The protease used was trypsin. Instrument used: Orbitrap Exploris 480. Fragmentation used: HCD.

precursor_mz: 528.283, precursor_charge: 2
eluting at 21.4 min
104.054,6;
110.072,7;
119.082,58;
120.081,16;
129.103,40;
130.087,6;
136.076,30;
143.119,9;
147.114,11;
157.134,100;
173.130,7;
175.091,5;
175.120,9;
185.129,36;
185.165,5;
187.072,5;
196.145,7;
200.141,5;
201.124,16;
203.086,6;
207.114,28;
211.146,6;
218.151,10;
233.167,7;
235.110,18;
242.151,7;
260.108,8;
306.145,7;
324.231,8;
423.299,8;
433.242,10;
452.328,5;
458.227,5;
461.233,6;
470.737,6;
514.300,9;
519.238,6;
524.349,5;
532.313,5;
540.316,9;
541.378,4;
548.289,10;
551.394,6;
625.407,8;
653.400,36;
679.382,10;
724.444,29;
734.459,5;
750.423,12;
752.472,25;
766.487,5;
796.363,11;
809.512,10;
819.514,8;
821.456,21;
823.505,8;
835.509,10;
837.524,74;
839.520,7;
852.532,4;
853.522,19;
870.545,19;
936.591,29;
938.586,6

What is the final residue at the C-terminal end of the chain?
Lysine, symbol K.

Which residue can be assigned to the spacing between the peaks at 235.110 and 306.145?
The residue mass of alanine (A) is 71.037, which matches the gap of 71.035.

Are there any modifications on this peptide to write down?
No reportable modification.

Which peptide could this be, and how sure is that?
AYAAFVGATGK
How sure: 0.99

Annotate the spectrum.
129.10 is y1-H2O+ | 136.08 is immonium Y | 207.11 is a2+ | 821.46 is y9+ | 235.11 is b2+ | 120.08 is immonium F | 750.42 is y8+ | 147.11 is y1+ | 679.38 is y7+ | 433.24 is y5+ | 514.30 is y6-H2O+ | 306.15 is b3+ | 130.09 is y1-NH3+ | 532.31 is y6+

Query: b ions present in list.
b2 and b3.